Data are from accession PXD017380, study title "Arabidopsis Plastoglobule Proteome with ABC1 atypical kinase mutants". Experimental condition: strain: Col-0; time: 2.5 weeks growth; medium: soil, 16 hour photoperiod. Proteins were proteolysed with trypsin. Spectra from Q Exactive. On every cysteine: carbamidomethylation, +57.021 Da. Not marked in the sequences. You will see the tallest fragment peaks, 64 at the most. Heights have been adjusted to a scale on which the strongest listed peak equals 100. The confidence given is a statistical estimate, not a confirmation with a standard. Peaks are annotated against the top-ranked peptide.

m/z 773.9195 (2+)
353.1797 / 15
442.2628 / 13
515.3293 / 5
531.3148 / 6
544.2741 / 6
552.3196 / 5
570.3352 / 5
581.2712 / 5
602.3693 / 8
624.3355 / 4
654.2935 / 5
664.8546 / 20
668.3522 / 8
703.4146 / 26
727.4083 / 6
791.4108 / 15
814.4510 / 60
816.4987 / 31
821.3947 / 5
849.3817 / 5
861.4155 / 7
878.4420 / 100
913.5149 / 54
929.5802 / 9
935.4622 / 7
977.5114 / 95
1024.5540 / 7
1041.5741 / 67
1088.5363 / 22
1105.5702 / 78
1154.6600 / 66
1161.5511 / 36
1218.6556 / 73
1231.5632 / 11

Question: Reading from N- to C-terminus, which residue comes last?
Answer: R (arginine).

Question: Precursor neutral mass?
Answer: 1545.824 Da = 2 × (m/z − 1.00728).

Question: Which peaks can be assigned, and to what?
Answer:
m/z 442.2628: b4
m/z 515.3293: y4
m/z 552.3196: b5-H2O
m/z 664.8546: y11-H2O(2+)
m/z 727.4083: y6-CH4SO
m/z 791.4108: y6
m/z 861.4155: y7-NH3
m/z 878.4420: y7
m/z 913.5149: y8-CH4SO
m/z 977.5114: y8
m/z 1041.5741: y9-CH4SO
m/z 1088.5363: y9-NH3
m/z 1105.5702: y9
m/z 1154.6600: y10-CH4SO
m/z 1218.6556: y10

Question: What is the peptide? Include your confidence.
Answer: SLQLQVSEM(+15.99)NLLR [almost certain]

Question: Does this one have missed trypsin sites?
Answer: It has none.

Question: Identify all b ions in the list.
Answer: b4.

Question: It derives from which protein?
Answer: Nuclear-pore anchor (NUA, A4GSN8), residues 1266 to 1278 (shared; other genes: 2).

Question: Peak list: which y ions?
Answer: y4, y6, y7, y8, y9 and y10.